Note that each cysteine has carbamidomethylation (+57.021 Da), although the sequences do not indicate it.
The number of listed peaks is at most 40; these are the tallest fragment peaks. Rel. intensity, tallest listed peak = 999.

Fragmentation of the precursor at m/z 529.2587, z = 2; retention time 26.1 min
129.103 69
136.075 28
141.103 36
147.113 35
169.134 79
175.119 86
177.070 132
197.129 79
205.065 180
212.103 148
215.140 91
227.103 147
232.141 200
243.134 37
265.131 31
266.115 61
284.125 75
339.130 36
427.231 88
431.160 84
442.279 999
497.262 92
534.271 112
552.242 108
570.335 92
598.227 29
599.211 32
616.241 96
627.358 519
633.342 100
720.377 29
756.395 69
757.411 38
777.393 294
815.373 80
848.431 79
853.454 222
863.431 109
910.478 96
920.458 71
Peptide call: M[+15.9949]GPEGQPLGR (very high, 99%)
Modifications: oxidation on M1 | Chemical formula: C43H72N14O15S | Backbone bonds with an ion: 8 of 9 | Protein: Major vault protein (MVP, Q14764) | Residues: 851-860 | Organism: Homo sapiens | Precursor neutral mass: 1056.503 Da | Order taken from the database: P7-L8
Peak annotations:
y1+ 175.12
a2+ 177.07
b2+ 205.07
internal-PE 227.10
y2+ 232.14
internal-GPE-H2O 266.12
internal-GPE 284.13
y8++ 427.23
b4+ 431.16
y4+ 442.28
parent-CH4SO++ 497.26
b6-CH4SO+ 552.24
y5+ 570.34
b6-H2O+ 598.23
b6-NH3+ 599.21
b6+ 616.24
y6+ 627.36
y7+ 756.40
y8+ 853.45
y9+ 910.48

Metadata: Organism: Homo sapiens. Fragmented by HCD.